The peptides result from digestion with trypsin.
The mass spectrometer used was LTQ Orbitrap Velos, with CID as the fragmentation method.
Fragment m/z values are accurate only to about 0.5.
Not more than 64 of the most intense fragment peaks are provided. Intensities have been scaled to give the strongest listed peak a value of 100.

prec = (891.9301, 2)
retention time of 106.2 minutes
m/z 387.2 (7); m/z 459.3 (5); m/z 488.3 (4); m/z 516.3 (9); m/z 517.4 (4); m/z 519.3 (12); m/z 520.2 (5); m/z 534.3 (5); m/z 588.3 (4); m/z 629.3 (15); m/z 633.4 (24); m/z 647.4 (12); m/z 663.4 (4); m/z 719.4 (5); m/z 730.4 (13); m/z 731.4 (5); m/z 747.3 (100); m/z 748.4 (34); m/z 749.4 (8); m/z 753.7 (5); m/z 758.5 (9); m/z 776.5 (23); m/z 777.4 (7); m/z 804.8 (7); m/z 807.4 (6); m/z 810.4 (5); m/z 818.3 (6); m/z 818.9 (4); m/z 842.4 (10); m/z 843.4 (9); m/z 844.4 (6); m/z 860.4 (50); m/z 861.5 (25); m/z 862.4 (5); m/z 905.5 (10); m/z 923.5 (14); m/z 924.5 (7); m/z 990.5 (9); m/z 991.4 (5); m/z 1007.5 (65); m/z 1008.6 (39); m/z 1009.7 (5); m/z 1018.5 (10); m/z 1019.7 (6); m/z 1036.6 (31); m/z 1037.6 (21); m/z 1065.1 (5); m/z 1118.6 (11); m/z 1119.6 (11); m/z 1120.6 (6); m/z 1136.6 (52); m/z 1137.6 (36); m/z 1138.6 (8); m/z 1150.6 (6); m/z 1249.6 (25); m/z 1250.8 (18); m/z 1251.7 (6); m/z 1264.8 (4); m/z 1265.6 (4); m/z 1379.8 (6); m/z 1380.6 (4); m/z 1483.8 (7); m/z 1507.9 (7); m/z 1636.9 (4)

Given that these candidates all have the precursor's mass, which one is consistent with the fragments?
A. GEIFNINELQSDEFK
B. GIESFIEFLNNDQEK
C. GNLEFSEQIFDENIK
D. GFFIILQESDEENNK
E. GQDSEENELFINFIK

Option B: GIESFIEFLNNDQEK.

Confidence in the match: firm, 99%
Matched peaks: 516.3 is b5-H2O+; 517.4 is b5-H2O+ M+1; 519.3 is y4+; 520.2 is y4+ M+1; 534.3 is b5+; 629.3 is b6-H2O+; 633.4 is y5+; 647.4 is b6+; 730.4 is y6-NH3+; 731.4 is y6-NH3+ M+1; 747.3 is y6+; 748.4 is y6+ M+1; 758.5 is b7-H2O+; 776.5 is b7+; 777.4 is b7+ M+1; 842.4 is y7-H2O+; 860.4 is y7+; 861.5 is y7+ M+1; 905.5 is b8-H2O+; 923.5 is b8+; 924.5 is b8+ M+1; 990.5 is y8-NH3+; 991.4 is y8-NH3+ M+1; 1007.5 is y8+; 1008.6 is y8+ M+1; 1018.5 is b9-H2O+; 1019.7 is b9-H2O+ M+1; 1036.6 is b9+; 1037.6 is b9+ M+1; 1118.6 is y9-H2O+; 1136.6 is y9+; 1137.6 is y9+ M+1; 1150.6 is b10+; 1249.6 is y10+; 1250.8 is y10+ M+1; 1264.8 is b11+; 1483.8 is y12+; 1636.9 is b14+